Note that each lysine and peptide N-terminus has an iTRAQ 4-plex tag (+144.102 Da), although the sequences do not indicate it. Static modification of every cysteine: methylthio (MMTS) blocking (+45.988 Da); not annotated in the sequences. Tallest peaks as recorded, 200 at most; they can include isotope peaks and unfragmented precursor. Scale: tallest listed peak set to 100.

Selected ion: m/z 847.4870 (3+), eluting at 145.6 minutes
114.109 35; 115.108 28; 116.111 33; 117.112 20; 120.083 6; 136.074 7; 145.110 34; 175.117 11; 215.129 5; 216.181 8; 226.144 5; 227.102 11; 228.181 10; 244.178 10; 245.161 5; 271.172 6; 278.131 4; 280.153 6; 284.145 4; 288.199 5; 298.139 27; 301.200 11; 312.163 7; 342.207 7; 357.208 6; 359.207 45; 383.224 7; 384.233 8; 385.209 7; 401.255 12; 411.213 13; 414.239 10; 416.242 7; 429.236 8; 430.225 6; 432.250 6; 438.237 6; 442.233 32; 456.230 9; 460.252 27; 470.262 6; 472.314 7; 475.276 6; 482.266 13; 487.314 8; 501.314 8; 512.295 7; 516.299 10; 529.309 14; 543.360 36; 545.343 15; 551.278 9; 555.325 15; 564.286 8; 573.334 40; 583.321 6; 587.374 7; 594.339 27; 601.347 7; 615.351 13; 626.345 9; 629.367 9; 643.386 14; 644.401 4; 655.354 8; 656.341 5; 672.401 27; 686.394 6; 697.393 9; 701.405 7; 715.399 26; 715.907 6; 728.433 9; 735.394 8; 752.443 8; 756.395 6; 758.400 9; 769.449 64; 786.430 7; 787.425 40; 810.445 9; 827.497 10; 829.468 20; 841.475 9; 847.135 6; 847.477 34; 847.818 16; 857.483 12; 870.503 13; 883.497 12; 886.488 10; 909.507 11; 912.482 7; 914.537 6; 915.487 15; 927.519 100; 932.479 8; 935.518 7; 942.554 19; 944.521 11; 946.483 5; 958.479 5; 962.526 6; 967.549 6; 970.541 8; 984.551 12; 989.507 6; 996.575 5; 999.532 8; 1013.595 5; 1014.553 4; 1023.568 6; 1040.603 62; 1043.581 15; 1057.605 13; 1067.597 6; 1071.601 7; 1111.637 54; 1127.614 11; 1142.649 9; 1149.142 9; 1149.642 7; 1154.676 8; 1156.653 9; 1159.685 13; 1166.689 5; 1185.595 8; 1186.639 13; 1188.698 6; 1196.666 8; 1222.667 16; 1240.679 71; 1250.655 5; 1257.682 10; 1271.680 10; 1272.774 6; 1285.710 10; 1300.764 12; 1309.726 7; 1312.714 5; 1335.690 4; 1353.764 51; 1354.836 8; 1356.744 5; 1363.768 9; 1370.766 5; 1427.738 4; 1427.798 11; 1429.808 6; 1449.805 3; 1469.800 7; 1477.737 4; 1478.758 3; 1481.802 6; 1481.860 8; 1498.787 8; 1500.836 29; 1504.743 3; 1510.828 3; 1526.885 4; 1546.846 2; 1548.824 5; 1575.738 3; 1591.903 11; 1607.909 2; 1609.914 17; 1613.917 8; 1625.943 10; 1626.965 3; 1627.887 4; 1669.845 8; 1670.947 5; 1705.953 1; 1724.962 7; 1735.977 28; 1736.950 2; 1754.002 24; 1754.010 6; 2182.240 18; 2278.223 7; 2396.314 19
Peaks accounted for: [(927.52, "y9"), (1240.68, "y12"), (769.45, "y7"), (1040.60, "y10"), (1111.64, "y11"), (1353.76, "y13"), (359.21, "b2"), (573.33, "b4"), (787.43, "b6"), (543.36, "y5"), (114.11, "tag reporter"), (847.48, "prec^3+"), (145.11, "tag ion"), (116.11, "tag reporter"), (442.23, "b3-18"), (1500.84, "b11"), (115.11, "tag reporter"), (1735.98, "y15-18"), (594.34, "b8^2+"), (672.40, "b5"), (460.25, "b3"), (298.14, "internal PEA"), (715.40, "b10^2+"), (1754.00, "y15"), (117.11, "tag reporter"), (2182.24, "b18"), (1222.67, "y12-18"), (847.82, "prec^3+ isotope"), (555.33, "b4-18"), (915.49, "b7"), (643.39, "internal QKLE"), (870.50, "y8"), (615.35, "internal VDQK"), (984.55, "y17^2+"), (1300.76, "b9"), (227.10, "internal PE"), (175.12, "y1"), (909.51, "y9-18"), (1625.94, "y14"), (244.18, "b1"), (886.49, "b14^2+"), (629.37, "internal DQKL"), (841.48, "prec-18^3+"), (1149.14, "y20^2+"), (216.18, "a1"), (1613.92, "b12"), (752.44, "y7-17"), (999.53, "b16^2+"), (1149.64, "y20^2+ isotope"), (512.30, "y10-17^2+"), (342.21, "y3-17"), (472.31, "y4"), (432.25, "a3"), (271.17, "y2-17"), (1429.81, "b10"), (715.91, "b10^2+ isotope"), (1023.57, "y10-17"), (1272.77, "a9"), (1670.95, "b13"), (288.20, "y2"), (644.40, "a5")]
Putative peptide: VDTLVDQKLEAIGTPEALALR (almost certain)
Modified residues: only the fixed ones
Mass error: -2.9 ppm
Bonds covered: 19 of 20
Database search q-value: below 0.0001
Source protein: Transaldolase (tal, A0A2W1K779)
Order taken from the database: P15-E16

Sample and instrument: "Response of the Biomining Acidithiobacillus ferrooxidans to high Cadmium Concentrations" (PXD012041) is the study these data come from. The material is from Acidithiobacillus ferrooxidans ATCC 53993. Sample details: strain: ATCC 53993; material: cells; itraq mix: control (114), adapted to 100 mM CdSO4 (115), 60 min shock in 75 mM CdSO4 (116). The digesting enzyme was trypsin. Recorded on TripleTOF 5600.